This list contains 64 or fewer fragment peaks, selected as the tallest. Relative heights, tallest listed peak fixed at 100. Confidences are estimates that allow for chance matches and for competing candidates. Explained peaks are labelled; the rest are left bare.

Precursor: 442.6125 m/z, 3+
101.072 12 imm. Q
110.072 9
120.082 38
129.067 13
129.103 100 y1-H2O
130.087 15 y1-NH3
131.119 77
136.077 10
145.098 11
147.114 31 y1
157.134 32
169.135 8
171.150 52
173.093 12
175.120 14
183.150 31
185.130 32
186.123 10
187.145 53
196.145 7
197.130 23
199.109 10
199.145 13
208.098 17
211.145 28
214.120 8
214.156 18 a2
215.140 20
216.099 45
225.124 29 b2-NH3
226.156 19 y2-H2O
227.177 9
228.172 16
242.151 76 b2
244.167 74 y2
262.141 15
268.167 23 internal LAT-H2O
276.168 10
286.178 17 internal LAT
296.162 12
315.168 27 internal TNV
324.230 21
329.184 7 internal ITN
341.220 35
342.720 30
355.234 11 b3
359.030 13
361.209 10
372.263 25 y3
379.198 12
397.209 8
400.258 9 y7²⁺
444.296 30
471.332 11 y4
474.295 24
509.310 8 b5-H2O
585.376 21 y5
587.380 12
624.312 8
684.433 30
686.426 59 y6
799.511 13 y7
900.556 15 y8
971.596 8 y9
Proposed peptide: LQLATITNVKPK, probability 0.99
Elemental formula: C60H108N16O17
Matched intensity: 42%
Cleavages seen: 10 of 11
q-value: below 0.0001
Precursor neutral mass: 1324.816 Da
Residues whose order the peaks leave open: L1-Q2
Looks chimeric with: VVPILVDK (2+, m/z 441.79): 199.145 b2, 262.141 y2, 361.209 y3, 474.295 y4, 587.380 y5, 684.433 y6

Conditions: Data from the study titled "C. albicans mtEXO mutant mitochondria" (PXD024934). Sample from Candida albicans. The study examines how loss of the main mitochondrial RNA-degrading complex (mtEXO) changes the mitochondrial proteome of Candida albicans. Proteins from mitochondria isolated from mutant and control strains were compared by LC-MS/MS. Experimental condition: material: isolated mitochondria; extract: FASP trypsin digest. Digestion protease: trypsin. The instrument in this experiment was LTQ Orbitrap Elite; ions were fragmented by HCD.